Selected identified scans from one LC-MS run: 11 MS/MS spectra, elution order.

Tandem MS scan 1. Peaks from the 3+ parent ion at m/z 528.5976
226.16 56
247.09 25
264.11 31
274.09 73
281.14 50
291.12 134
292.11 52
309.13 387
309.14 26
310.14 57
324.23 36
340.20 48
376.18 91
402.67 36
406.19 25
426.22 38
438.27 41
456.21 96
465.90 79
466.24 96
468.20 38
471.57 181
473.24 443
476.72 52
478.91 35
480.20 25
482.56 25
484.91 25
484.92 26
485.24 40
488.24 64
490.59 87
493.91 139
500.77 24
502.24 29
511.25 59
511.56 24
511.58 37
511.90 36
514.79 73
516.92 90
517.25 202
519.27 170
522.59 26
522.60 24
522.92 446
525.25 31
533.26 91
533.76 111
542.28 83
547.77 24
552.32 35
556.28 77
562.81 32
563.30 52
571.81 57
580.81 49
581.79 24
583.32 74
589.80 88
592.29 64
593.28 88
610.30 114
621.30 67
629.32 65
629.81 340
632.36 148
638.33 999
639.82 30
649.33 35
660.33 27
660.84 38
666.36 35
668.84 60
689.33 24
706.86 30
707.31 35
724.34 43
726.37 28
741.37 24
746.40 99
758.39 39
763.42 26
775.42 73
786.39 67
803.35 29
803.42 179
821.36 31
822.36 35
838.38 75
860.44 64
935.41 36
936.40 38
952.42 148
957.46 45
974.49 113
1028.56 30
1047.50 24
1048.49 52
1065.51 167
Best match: NGHPILNNNHPKND (secure, 99%)
PTMs: none
Backbone bonds with an ion: 12 of 13
Order not shown by the fragments: N13-D14
Peak assignments:
ion	m/z
y3	376.18
y4	473.24
y5	610.30
y6	724.34
y7	838.38
y8	952.42
y8²⁺	476.72
y9	1065.51
y9²⁺	533.26
y10²⁺	589.80
y11²⁺	638.33
y12²⁺	706.86
y12³⁺	471.57
y13³⁺	490.59
b3	309.13
b4	406.19
b5	519.27
b6	632.36
b7	746.40
b8	860.44
b9	974.49
b10²⁺	556.28
b12²⁺	668.84
y4-NH3	456.21
y5-H2O	592.29
y6-NH3	707.31
y7-NH3	821.36
y8-NH3	935.41
y8-NH3²⁺	468.20
y9-H2O	1047.50
y9-NH3	1048.49
y11-H2O²⁺	629.32
y11-NH3²⁺	629.81
y13-H2O²⁺	726.37
b3-H2O	291.12
b3-NH3	292.11
b5-NH3	502.24
b9-NH3	957.46
b12-NH3²⁺	660.33
a3	281.14
p-H2O³⁺	522.59
p-NH3³⁺	522.92
internal PIL	324.23
internal PKN	340.20
internal PILN	438.27
internal NNNH	480.20
internal PILNN	552.32
internal PILNNN	666.36
y9²⁺ M+1	533.76
b12-NH3²⁺ M+1	660.84

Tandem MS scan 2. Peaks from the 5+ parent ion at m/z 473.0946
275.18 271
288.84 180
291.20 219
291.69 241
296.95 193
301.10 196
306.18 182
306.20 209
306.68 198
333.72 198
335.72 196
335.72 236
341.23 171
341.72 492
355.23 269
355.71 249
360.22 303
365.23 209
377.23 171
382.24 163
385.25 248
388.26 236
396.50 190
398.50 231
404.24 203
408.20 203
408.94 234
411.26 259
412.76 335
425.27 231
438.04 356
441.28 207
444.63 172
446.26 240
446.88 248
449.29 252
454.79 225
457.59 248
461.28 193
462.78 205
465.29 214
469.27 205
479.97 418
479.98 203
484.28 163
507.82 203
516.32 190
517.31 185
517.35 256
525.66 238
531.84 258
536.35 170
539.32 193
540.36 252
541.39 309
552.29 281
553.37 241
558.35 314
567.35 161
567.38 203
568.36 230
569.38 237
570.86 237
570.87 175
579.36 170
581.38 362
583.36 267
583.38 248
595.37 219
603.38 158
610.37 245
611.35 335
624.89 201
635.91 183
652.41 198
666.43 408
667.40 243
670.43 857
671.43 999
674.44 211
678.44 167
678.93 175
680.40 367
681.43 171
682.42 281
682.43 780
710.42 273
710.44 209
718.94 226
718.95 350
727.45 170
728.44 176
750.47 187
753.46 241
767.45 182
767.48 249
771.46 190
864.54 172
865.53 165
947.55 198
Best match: QTKKAAVPTPAKKAAVTPGKKAVA (probable, 90%)
PTMs: none
Backbone bonds with an ion: 6 of 23
Order not shown by the fragments: Q1-V7, P8-T9, P10-K12, K13-V16, P18-K20, K21-A24
Peak assignments:
ion	m/z
y4	388.26
y7	670.43
y7²⁺	335.72
y8	771.46
y12²⁺	570.86
y15²⁺	718.95
b7	727.45
y8-H2O	753.46
y8-H2O²⁺	377.23
y10-NH3²⁺	462.78
y15-NH3²⁺	710.44
b4-NH3	469.27
b5-H2O	539.32
b6-H2O	610.37
b6-NH3	611.35
b6-NH3²⁺	306.18
b7-NH3	710.42
b7-H2O²⁺	355.23
b7-NH3²⁺	355.71
b8-NH3²⁺	404.24
internal GKKA	385.25
internal PGKKAV	581.38

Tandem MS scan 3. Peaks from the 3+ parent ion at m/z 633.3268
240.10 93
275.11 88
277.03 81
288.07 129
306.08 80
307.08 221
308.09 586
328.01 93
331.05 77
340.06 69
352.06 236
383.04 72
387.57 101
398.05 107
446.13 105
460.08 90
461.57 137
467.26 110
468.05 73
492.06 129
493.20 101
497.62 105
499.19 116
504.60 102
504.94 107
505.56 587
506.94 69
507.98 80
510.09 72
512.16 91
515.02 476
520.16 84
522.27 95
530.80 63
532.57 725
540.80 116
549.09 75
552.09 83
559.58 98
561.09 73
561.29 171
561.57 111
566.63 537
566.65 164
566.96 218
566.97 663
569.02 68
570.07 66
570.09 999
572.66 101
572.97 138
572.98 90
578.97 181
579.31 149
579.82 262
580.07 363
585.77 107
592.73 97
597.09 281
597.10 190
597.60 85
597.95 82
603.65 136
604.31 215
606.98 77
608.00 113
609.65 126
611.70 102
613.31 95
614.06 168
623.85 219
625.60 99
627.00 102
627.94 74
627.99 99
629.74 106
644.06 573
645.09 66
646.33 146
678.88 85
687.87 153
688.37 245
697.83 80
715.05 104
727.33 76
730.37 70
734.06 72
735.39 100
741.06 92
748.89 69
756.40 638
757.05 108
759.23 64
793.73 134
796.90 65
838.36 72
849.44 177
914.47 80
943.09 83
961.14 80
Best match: AEWHQWKSTHRRLY (probable, 90%)
PTMs: none
Backbone bonds with an ion: 6 of 13
Order not shown by the fragments: K7-Y14
Peak assignments:
ion	m/z
y8²⁺	530.80
y9²⁺	623.85
y10²⁺	687.87
y11²⁺	756.40
y11³⁺	504.60
y12²⁺	849.44
y12³⁺	566.63
y13³⁺	609.65
b6	838.36
y11³⁺ M+1	504.94
y12³⁺ M+1	566.97
y10²⁺ M+1	688.37

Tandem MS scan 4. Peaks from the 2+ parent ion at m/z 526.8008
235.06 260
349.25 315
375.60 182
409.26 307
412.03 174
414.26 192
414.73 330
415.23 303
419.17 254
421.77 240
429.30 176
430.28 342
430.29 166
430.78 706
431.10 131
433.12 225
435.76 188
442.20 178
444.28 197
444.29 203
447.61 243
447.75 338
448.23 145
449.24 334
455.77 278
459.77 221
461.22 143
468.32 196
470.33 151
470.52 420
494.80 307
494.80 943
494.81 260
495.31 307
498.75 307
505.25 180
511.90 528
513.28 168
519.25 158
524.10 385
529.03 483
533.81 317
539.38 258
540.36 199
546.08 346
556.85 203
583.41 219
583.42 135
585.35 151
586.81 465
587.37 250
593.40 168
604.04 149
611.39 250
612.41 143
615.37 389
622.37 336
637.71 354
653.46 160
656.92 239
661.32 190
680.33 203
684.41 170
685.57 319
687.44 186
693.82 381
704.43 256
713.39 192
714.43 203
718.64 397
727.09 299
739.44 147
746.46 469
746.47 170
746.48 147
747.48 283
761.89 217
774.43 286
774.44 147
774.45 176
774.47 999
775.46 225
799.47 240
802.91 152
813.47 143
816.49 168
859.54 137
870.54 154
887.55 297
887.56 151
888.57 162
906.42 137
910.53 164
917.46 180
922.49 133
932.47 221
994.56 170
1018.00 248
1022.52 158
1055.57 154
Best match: AARLKAYLM[+15.9949] (probable, 90%)
PTMs: oxidation on M9
Backbone bonds with an ion: 5 of 8
Order not shown by the fragments: R3-K5
Peak assignments:
ion	m/z
y3	442.20
y7	910.53
y7²⁺	455.77
b5	540.36
b7	774.47
b8	887.55
b8²⁺	444.28
b6-H2O	593.40
b8-NH3	870.54
b8-NH3²⁺	435.76
a7	746.47
p-CH4SO²⁺	494.80

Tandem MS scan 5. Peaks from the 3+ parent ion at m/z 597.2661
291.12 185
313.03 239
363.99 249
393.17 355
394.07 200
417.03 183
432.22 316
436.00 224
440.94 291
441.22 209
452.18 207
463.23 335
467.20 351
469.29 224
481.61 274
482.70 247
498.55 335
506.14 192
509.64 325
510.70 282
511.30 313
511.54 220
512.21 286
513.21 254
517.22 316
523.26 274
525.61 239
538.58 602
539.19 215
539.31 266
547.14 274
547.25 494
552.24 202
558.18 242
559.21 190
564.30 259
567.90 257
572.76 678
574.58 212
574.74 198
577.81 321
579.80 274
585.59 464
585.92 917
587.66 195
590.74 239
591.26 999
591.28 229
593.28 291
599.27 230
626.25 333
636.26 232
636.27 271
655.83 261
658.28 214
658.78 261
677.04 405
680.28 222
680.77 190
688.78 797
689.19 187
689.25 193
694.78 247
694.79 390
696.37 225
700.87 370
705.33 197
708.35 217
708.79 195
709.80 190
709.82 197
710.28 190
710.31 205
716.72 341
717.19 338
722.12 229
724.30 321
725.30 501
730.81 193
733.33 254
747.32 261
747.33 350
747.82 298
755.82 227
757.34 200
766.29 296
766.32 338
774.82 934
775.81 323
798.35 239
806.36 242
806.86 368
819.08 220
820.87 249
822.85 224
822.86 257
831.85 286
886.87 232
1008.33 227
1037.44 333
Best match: QLTADSHPSYHTDGFN (probable, 90%)
PTMs: none
Backbone bonds with an ion: 6 of 15
Order not shown by the fragments: Q1-L2, D5-H7, P8-T12, D13-G14, F15-N16
Peak assignments:
ion	m/z
y4	452.18
y9	1037.44
y12²⁺	688.78
y13²⁺	724.30
y14²⁺	774.82
b14²⁺	755.82
y9-NH3²⁺	510.70
y14-NH3²⁺	766.32
y15-NH3²⁺	822.85
b6-NH3	599.27
b14-NH3²⁺	747.32
p-H2O³⁺	591.26
b14-NH3²⁺ M+1	747.82

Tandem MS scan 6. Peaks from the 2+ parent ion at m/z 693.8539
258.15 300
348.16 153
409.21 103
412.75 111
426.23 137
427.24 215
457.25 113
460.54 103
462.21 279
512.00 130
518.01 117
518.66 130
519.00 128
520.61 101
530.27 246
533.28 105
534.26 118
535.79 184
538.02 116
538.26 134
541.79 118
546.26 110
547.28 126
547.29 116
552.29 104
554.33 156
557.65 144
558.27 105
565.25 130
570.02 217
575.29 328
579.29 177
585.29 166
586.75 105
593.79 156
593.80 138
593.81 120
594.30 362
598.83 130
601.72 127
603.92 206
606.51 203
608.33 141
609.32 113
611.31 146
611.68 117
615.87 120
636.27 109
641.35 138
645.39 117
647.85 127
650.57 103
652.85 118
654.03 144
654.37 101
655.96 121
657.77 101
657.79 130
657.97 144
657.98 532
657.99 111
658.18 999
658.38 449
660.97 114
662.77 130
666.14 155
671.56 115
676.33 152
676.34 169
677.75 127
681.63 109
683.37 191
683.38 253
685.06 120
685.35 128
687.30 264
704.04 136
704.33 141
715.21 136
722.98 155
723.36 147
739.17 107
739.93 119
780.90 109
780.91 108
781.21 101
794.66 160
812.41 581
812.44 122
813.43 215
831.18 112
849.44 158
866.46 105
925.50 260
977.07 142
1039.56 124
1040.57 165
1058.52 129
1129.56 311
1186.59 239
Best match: SLM[+15.9949]NLEEKPAPAA (secure, 99%)
PTMs: oxidation on M3
Backbone bonds with an ion: 9 of 12
Order not shown by the fragments: S1-L2, P11-A13
Peak assignments:
ion	m/z
y3	258.15
y5	426.23
y6	554.33
y7	683.37
y8	812.41
y9	925.50
y10	1039.56
y11	1186.59
y11²⁺	593.79
b3	348.16
b4	462.21
b5	575.29
b6	704.33
b9	1058.52
b10	1129.56
y11-NH3²⁺	585.29
b5-NH3	558.27
b6-NH3	687.30
a5	547.29
a6	676.34
p-NH3²⁺	685.35

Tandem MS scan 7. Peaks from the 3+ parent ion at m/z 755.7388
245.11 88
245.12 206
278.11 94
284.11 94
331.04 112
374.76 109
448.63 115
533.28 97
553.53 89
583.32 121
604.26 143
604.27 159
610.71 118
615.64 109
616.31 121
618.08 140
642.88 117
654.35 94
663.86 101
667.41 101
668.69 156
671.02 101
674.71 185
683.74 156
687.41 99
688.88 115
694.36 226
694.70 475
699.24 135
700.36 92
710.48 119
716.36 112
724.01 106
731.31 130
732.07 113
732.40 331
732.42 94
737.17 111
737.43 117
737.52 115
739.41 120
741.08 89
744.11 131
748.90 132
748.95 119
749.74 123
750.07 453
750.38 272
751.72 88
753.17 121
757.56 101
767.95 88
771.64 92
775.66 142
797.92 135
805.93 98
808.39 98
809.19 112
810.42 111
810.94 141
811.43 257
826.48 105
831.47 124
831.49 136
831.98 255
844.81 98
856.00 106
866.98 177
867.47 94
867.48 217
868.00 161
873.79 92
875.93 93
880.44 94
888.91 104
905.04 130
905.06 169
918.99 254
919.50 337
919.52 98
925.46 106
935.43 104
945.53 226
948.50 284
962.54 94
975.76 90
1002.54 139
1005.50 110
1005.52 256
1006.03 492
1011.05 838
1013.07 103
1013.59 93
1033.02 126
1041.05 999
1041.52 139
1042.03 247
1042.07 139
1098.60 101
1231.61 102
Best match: ALANYILFKGKWKQPFDPE (probable, 90%)
PTMs: none
Backbone bonds with an ion: 8 of 18
Order not shown by the fragments: A1-L2, L7-K9, G10-Q14, P15-D17, P18-E19
Peak assignments:
ion	m/z
y2	245.11
y5	604.26
y10	1231.61
y10²⁺	616.31
y13²⁺	810.42
y14²⁺	866.98
y15²⁺	948.50
y16²⁺	1005.52
y17²⁺	1041.05
y17³⁺	694.36
b5	533.28
b14²⁺	831.47
b17²⁺	1011.05
b17-NH3²⁺	1002.54
p-H2O³⁺	749.74
p-NH3³⁺	750.07
y17³⁺ M+1	694.70
y14²⁺ M+1	867.48
y16²⁺ M+1	1006.03

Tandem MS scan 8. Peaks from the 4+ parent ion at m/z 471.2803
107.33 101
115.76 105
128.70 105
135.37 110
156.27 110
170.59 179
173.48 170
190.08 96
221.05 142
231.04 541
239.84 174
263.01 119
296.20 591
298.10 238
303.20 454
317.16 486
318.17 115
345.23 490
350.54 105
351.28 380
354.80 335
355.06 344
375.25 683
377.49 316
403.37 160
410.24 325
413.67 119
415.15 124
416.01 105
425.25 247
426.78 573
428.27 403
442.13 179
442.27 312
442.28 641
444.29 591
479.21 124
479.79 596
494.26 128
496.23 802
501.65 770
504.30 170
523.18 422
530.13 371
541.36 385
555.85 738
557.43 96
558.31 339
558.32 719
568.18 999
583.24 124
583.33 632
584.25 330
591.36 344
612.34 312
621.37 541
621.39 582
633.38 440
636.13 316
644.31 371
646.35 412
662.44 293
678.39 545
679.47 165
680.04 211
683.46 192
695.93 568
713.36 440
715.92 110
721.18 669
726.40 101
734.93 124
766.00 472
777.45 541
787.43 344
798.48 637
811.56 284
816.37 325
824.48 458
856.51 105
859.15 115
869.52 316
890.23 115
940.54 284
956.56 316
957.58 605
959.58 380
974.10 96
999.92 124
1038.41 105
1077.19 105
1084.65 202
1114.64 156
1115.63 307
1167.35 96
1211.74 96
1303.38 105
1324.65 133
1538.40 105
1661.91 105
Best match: VNLSLDGVKSWLKPRLG (probable, 90%)
PTMs: none
Backbone bonds with an ion: 7 of 16
Order not shown by the fragments: V1-S4, D6-V8, L12-K13, P14-G17
Peak assignments:
ion	m/z
y4	442.28
y6	683.46
y7	869.52
y8	956.56
y9	1084.65
y12²⁺	678.39
y13²⁺	734.93
y4-NH3	425.25

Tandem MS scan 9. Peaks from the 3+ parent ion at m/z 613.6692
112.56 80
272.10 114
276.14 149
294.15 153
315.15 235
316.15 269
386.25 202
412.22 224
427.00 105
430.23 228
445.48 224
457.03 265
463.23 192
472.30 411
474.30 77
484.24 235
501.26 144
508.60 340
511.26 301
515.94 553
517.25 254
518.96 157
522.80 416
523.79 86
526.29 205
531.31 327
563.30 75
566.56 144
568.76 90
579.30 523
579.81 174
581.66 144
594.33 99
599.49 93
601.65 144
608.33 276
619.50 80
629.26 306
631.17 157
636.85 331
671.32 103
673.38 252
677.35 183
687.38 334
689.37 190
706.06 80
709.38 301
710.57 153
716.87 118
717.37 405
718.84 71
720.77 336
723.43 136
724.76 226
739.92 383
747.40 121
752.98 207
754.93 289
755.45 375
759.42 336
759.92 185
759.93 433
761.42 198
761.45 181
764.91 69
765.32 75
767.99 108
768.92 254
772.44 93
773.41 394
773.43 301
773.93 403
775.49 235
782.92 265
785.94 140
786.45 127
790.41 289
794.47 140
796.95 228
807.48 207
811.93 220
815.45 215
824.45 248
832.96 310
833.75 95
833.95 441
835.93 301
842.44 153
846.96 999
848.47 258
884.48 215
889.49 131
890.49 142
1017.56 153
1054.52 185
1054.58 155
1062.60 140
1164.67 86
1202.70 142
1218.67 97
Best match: ATGDLAKKYLWQGLFQ (probable, 85%)
PTMs: none
Backbone bonds with an ion: 7 of 15
Order not shown by the fragments: G3-K8, Y9-L10, W11-G13
Peak assignments:
ion	m/z
y2	294.15
y8	1054.52
y14²⁺	833.95
y15²⁺	884.48
b10²⁺	531.31
b13²⁺	716.87
b14²⁺	773.43
b15²⁺	846.96
y2-H2O	276.14
b6-H2O	511.26
b14-NH3²⁺	764.91
b14²⁺ M+1	773.93

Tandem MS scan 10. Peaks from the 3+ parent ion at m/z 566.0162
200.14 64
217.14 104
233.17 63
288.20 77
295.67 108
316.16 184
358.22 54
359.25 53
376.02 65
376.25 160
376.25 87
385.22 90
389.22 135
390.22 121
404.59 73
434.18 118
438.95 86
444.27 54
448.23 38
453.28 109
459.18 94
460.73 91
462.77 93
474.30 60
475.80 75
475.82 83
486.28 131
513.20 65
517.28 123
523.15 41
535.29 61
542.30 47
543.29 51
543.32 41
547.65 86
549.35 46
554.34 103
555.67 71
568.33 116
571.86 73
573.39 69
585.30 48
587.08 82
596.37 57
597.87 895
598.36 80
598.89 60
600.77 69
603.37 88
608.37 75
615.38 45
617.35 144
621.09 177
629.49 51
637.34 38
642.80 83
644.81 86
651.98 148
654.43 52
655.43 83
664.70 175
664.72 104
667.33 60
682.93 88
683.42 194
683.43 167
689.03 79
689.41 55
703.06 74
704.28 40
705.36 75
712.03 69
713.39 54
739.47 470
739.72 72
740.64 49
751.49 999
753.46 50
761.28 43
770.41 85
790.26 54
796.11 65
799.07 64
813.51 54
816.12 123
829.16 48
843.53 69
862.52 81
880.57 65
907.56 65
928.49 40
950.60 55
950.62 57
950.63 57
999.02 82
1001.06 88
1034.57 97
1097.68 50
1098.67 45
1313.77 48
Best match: AFLGIPFAKPPVGLLR (secure, 99%)
PTMs: none
Backbone bonds with an ion: 9 of 15
Order not shown by the fragments: A1-F2, A8-K9, P11-L14, L15-R16
Peak assignments:
ion	m/z
y2	288.20
y6	654.43
y7	751.49
y7²⁺	376.25
y9	950.62
y9²⁺	475.82
y10	1097.68
y10²⁺	549.35
y11²⁺	597.87
y13²⁺	682.93
y14²⁺	739.47
b4	389.22
internal PFA	316.16

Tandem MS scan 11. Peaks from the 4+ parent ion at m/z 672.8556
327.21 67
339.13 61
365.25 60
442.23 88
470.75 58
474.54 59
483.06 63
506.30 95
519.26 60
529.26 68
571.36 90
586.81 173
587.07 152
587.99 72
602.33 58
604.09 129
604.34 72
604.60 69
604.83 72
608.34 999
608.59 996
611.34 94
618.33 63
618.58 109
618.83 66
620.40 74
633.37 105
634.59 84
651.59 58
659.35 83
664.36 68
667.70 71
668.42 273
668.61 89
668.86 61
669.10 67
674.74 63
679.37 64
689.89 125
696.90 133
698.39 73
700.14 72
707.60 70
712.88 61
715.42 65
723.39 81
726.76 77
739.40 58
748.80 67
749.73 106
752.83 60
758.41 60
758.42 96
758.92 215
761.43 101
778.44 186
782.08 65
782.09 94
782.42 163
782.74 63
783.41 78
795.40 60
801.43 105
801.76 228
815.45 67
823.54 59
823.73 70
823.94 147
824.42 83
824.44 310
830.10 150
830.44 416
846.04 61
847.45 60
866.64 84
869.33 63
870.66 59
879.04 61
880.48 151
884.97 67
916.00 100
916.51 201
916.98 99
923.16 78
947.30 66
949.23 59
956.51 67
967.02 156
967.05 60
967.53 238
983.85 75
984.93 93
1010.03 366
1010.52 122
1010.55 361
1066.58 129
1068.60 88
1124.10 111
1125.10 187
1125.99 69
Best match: SLSGPDLSTALMHFRIFVGARIYH (secure, 99%)
PTMs: none
Backbone bonds with an ion: 12 of 23
Order not shown by the fragments: S1-L2, S3-G4, S8-T9, F14-F17, V18-G19, A20-H24
Peak assignments:
ion	m/z
y5	659.35
y7	815.45
y11²⁺	689.89
y12²⁺	758.42
y13²⁺	823.94
y14²⁺	880.48
y15²⁺	916.00
y17²⁺	1010.03
y18²⁺	1066.58
y19²⁺	1124.10
y19³⁺	749.73
y20³⁺	782.08
y22³⁺	830.10
b5	442.23
p-NH3⁴⁺	668.61
p-NH3⁴⁺ M+1	668.86
p-NH3⁴⁺ M+2	669.10
y20³⁺ M+1	782.42
y22³⁺ M+1	830.44
y15²⁺ M+1	916.51

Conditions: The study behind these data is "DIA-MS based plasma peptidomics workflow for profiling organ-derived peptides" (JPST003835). The specimen is from Mus musculus. These are peptides measured without any protease digest. Note that the instrument was timsTOF HT.